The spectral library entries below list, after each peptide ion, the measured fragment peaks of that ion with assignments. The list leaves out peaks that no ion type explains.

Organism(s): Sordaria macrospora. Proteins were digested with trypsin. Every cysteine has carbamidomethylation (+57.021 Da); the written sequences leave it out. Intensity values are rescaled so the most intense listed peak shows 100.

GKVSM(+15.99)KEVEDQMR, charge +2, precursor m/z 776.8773
175.120	7	y1+
186.123	24	b2+
267.182	18	b3-H2O+
285.192	11	b3+
372.223	3	b4+
434.217	33	y3+
455.262	5	b5-CH4SO+
549.237	9	y4+
652.321	10	y11-CH4SO++
678.288	14	y5+
684.319	7	y11++
744.874	100	prec-CH4SO++
906.402	40	y7+
1034.493	30	y8+
1117.531	22	y9-CH4SO+
1119.529	11	b10+
1268.539	26	y10+
1303.622	10	y11-CH4SO+
Est. probability: 99%

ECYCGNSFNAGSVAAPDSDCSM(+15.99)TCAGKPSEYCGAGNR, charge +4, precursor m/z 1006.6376
332.101	3	internal CGN
415.148	6	internal PDSD
435.131	7	b3-H2O+
452.160	6	internal YCGA
453.146	6	b3+
474.241	4	y5+
595.166	5	b4-H2O+
613.175	7	b4+
634.267	5	y6+
766.223	3	b6-H2O+
784.238	7	b6+
797.340	10	y7+
812.644	2	y22+++
853.251	8	b7-H2O+
871.263	5	b7+
926.381	2	y8+
1001.318	4	b8-NH3+
1110.463	100	y10+
1115.362	2	b9-NH3+
1116.369	2	b9-NH3+ M+1
1132.381	8	b9+
1185.398	2	b10-H2O+
1203.417	13	b10+
1218.479	12	y22++
1238.555	2	y11+
1253.984	4	y23++
1329.456	22	b12-H2O+
1347.478	3	b12+
1366.595	5	y13+
1627.668	3	y15+
2021.768	6	y18+
2371.925	48	y22-CH4SO+
Est. probability: 99%

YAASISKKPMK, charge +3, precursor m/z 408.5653
86.095	21	immonium L/I
115.087	4	internal AA-CO
129.102	24	y1-H2O+
136.076	100	immonium Y
143.082	4	internal AA
147.113	6	y1+
207.112	28	a2+
216.135	8	internal SK
235.108	8	b2+
375.209	17	y3+
459.773	7	y8++
486.284	5	y9-H2O++
495.292	9	y9++
530.814	8	y10++
718.425	28	y6+
Est. probability: 99%